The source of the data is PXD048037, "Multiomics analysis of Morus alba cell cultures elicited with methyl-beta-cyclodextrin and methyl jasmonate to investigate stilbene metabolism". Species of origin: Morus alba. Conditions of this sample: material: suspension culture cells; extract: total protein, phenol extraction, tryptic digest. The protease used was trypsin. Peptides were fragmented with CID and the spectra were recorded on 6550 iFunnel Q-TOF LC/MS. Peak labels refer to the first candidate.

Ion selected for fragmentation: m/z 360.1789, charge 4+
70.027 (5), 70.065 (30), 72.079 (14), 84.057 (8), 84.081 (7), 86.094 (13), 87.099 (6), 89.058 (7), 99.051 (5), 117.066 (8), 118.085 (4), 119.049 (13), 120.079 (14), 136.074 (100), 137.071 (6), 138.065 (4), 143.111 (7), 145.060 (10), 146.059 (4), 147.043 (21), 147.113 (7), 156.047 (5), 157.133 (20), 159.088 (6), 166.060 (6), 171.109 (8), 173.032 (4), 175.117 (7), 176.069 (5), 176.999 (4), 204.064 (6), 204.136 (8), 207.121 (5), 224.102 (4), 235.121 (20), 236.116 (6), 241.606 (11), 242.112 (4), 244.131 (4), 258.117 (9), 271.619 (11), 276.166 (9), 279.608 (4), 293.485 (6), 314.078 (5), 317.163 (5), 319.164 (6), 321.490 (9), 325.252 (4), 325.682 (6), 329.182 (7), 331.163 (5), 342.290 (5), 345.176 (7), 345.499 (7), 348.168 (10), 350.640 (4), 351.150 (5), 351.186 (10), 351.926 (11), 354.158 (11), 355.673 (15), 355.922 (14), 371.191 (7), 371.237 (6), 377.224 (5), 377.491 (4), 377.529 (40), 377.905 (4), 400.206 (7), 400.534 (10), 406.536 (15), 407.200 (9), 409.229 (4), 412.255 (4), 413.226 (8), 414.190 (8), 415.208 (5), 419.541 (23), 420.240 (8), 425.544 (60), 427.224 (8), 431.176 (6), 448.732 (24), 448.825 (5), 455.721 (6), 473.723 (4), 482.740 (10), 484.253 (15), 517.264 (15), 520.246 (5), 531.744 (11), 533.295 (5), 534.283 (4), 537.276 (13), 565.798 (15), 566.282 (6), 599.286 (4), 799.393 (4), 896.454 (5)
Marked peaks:
175.117: y1
276.166: y2
413.226: y3
799.393: y7
400.206: y7(2+)
896.454: y8
448.732: y8(2+)
517.264: y9(2+)
345.176: y9(3+)
565.798: y10(2+)
377.529: y10(3+)
406.536: y11(3+)
425.544: y12(3+)
271.619: b5(2+)
355.673: b7(2+)
455.721: b9(2+)
355.922: p-NH3(4+)
117.066: int(GS-CO)
145.060: int(GS)
224.102: int(GSP-H2O)
242.112: int(GSP)
70.065: imm. P
72.079: imm. V
136.074: imm. Y
Putative peptide: YGSPHPAVTDHTR
Estimated confidence: very strong, 99%
Also possible: none in contention
Molecular formula: C62H92N20O20
Order taken from the database: V8-T9